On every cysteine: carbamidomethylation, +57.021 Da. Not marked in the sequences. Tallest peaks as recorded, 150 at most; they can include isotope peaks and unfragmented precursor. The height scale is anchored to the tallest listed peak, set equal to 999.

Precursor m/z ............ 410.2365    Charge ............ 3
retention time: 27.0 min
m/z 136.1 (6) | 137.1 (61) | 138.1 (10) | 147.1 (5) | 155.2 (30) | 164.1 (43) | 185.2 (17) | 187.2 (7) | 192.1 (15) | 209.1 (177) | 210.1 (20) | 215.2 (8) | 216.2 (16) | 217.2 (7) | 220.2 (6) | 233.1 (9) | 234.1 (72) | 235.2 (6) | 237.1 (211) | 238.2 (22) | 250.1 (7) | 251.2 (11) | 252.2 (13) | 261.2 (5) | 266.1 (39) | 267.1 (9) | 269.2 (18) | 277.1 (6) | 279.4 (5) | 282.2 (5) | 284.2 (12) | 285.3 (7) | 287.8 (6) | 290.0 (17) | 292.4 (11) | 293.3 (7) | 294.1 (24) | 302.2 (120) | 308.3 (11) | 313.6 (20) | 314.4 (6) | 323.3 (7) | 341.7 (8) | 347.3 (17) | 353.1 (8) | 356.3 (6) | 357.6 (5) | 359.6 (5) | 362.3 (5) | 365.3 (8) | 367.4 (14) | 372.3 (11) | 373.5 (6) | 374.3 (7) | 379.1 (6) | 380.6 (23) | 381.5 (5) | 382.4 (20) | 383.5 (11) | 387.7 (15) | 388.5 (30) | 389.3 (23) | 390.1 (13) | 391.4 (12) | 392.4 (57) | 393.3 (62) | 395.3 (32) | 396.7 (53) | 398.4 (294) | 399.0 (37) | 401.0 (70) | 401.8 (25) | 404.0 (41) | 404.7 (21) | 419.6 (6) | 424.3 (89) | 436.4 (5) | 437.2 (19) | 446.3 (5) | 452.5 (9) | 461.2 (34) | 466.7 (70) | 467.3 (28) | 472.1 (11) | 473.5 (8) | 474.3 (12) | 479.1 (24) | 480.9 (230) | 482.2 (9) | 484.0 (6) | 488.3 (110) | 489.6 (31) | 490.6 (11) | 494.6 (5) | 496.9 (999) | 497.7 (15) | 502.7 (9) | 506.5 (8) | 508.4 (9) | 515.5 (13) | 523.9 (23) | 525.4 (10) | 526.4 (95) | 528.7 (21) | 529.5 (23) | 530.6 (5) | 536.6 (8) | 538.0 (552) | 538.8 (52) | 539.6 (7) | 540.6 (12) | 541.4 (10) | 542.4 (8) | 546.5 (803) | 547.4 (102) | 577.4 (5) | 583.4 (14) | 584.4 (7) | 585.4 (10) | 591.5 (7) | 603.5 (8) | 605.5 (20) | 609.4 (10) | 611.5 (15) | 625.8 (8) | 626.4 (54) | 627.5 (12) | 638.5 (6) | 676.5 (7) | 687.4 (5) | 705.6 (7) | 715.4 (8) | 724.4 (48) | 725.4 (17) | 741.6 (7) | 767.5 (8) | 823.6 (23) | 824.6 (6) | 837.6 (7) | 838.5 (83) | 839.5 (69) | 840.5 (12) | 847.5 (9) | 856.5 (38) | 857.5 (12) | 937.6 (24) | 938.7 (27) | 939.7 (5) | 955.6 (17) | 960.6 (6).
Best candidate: HVAER(+10.01)PFLNK(+8.01)
Reliability: 99%
Close rivals: none close
Monoisotopic mass: 1227.6843 Da
Precursor error: +2.7 ppm
Share of listed intensity explained: 56%
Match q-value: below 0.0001
Source protein: Pyruvate oxidase (poxB, A0A0H3KIX5)
Position in protein: 328-337
Ion assignments: 155.2: y1; 382.4: y3; 626.4: y5; 313.6: y5^2+; 396.7: y6^2+; 461.2: y7^2+; 496.9: y8^2+; 546.5: y9^2+; 237.1: b2; 302.2: b5^2+; 424.3: b7^2+; 480.9: b8^2+; 538.0: b9^2+; 137.1: y1-H2O; 209.1: a2; 627.5: y5 isotope

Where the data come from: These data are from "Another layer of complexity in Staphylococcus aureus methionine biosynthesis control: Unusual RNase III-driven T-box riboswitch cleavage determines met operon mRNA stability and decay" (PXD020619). The sample is from Staphylococcus aureus subsp. aureus str. Newman. Proteins were proteolysed with trypsin. For these spectra the fragmentation method was CID. Fragment tolerance: 0.5 m/z.